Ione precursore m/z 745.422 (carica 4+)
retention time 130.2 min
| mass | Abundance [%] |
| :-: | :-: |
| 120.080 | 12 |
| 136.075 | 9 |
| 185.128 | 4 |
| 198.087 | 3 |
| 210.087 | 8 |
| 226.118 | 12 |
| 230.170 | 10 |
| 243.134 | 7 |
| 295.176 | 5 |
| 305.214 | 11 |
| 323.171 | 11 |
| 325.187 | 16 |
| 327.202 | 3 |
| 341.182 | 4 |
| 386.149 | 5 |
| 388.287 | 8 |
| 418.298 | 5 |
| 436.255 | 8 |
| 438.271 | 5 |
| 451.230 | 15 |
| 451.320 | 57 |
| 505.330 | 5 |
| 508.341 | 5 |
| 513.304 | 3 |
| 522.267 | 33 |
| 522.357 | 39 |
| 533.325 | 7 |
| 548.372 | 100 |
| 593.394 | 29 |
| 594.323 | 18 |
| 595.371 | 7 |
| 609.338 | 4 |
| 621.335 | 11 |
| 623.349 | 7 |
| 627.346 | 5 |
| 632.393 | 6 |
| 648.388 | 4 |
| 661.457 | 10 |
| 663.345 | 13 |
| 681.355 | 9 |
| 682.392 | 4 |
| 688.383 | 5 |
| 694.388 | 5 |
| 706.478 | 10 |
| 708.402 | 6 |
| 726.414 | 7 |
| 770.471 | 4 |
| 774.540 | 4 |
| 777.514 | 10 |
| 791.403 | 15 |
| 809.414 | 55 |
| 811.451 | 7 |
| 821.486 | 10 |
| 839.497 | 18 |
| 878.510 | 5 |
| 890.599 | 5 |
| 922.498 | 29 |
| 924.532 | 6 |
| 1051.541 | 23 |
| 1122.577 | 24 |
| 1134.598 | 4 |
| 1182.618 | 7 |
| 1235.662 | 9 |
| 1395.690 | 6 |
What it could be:
- (+304.21)-MSASQLEALC(+57.02)PQVINAALALAAK(+304.21) [99%]
Mods: a TMTpro tag on the N-terminus, carbamidomethylation on C10 and a TMTpro tag on K23; Intensity explained: 54%; Protein match: Catenin alpha-1 (Ctnna1, P26231); Residues: 452-474
Annotation: internal-AL (185.128); internal-PQ (226.118); internal-LE (243.134); whole tag (305.214); internal-PQV (325.187); internal-VIN (327.202); internal-C(+57.02)PQ (386.149); b1 (436.255); internal-PQVI (438.271); y1 (451.320); y2-NH3 (505.330); y2 (522.357); y3 (593.394); b3 (594.323); internal-PQVINA (623.349); b4-H2O (663.345); b4 (681.355); y4 (706.478); y5 (777.514); b5-H2O (791.403); b5 (809.414); y6 (890.599); b6 (922.498); b7 (1051.541); b8 (1122.577); b9 (1235.662); b10 (1395.690)

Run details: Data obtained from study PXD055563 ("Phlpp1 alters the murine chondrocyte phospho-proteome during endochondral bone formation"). Source organism: Mus musculus. Cleavage enzyme: trypsin. Note that the instrument was Orbitrap Fusion Lumos.